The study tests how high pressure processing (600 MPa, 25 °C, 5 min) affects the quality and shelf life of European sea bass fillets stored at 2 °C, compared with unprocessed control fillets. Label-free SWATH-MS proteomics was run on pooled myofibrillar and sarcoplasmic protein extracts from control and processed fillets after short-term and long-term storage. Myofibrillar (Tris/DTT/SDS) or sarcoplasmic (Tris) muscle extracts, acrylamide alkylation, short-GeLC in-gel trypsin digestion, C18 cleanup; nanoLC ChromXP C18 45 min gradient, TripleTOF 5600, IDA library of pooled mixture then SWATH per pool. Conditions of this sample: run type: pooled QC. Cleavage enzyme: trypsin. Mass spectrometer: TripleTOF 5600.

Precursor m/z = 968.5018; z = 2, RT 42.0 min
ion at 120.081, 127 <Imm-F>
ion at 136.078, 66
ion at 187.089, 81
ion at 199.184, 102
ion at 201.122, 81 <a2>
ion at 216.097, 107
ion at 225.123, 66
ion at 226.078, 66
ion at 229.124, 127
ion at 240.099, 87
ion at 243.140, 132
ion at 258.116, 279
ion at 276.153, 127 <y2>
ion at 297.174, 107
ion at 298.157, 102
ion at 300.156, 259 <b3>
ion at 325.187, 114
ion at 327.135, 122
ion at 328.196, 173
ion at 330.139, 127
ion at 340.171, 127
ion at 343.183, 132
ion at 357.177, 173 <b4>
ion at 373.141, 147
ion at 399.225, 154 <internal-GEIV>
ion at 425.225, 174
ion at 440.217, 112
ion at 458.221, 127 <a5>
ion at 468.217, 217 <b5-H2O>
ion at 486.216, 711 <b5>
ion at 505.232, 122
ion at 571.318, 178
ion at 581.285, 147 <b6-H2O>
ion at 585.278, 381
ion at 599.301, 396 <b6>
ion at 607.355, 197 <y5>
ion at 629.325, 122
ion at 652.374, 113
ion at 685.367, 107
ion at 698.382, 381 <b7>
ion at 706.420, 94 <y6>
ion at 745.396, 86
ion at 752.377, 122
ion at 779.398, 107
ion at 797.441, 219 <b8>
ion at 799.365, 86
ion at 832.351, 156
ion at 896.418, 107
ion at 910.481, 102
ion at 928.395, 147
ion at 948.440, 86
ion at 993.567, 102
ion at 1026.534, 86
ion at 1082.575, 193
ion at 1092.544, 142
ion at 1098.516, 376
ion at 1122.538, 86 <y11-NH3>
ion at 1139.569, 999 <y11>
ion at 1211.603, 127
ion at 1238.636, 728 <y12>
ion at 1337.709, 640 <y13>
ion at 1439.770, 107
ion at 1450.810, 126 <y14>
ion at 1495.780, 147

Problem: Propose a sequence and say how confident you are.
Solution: LDAGEIVVGDGGFVFALEK
Confidence: 0.99
Alternative assignments: none found